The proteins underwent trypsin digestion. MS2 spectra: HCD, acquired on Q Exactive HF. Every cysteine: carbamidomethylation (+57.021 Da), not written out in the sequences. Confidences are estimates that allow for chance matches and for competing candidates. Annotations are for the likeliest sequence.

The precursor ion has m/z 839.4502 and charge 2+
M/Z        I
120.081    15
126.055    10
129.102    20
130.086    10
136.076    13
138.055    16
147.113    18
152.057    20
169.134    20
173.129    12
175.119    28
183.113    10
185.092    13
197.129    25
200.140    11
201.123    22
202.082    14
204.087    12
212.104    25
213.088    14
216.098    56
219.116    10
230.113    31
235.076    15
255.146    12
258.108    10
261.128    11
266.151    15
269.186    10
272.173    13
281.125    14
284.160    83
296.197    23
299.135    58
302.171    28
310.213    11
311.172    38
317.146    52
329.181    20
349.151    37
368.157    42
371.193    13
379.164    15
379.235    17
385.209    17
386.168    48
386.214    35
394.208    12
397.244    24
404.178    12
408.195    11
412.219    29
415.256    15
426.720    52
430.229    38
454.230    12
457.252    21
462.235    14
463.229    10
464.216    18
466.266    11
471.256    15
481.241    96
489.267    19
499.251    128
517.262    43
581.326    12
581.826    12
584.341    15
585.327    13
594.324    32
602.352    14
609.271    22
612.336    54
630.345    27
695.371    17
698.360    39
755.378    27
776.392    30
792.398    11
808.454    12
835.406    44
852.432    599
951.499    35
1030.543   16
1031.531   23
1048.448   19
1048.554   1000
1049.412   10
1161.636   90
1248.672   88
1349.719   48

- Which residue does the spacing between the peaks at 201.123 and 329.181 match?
  Gap of 128.058 observed, consistent with residue mass 128.059 for glutamine (Q).

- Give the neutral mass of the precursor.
  (m/z − 1.00728) × 2 = 1676.886 Da.

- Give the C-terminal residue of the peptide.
  Arginine, i.e. R.

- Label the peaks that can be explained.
  y1: 175.119
y4: 457.252
y7: 698.360
y8: 755.378
y9: 852.432
y9^2: 426.720
y10: 951.499
y11: 1048.554
y12: 1161.636
y12^2: 581.326
y13: 1248.672
y14: 1349.719
b2: 201.123
b3: 329.181
b4: 430.229
b5: 517.262
b6: 630.345
y9-NH3: 835.406
y11-H2O: 1030.543
y11-NH3: 1031.531
b2-H2O: 183.113
b3-H2O: 311.172
b4-H2O: 412.219
b5-H2O: 499.251
b6-H2O: 612.336
b8-H2O: 808.454
a2: 173.129
a5: 489.267
a6: 602.352
internal PV-CO: 169.134
internal PV: 197.129
internal GSG: 202.082
internal GPG: 212.104
internal SQ: 216.098
internal QT: 230.113
internal TSL-H2O: 284.160
internal GPGS: 299.135
internal TSL: 302.171
internal LPV: 310.213
internal SQT: 317.146
internal SLPV: 397.244
internal SQTS: 404.178
y12^2 M+1: 581.826

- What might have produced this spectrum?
  ISQTSLPVPGPGSGPQR
Probability: 98%

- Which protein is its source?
  Isoform 2 of Ribosomal protein S6 kinase alpha-1 (RPS6KA1, Q15418-2), residues 27 to 43.